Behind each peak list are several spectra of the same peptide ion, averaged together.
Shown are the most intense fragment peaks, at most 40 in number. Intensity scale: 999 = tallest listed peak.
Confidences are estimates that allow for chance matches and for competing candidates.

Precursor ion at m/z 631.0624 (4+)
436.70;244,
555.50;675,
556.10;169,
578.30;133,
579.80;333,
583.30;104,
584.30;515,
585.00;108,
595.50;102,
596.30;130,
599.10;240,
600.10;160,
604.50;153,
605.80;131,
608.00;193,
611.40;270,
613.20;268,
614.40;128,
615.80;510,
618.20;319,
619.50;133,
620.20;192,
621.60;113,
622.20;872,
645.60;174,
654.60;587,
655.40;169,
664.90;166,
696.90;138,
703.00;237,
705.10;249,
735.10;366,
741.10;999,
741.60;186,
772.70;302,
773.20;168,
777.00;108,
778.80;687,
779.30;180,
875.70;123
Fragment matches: 583.30 y5; 555.50 y10++; 605.80 y11++; 654.60 y12++; 705.10 y13++; 875.70 y16++; 584.30 y16+++; 741.10 y20+++; 778.80 y21+++; 608.00 b11++
Sequence: TSINNNKPEDTPTPSENVHLSAR (90%)
Modified residues: none
Molecular formula: C104H169N33O40
Theoretical neutral mass: 2520.2205 Da
Matched intensity: 39%
Bonds covered: 8 of 22
Protein: TATA-binding protein-associated factor mot1 (mot1, O43065)
Protein positions: 259-281
Organism: Schizosaccharomyces pombe

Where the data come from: Sample origin: Schizosaccharomyces pombe. Note that fragmentation was by CID. Fragment m/z values are accurate only to about 0.5.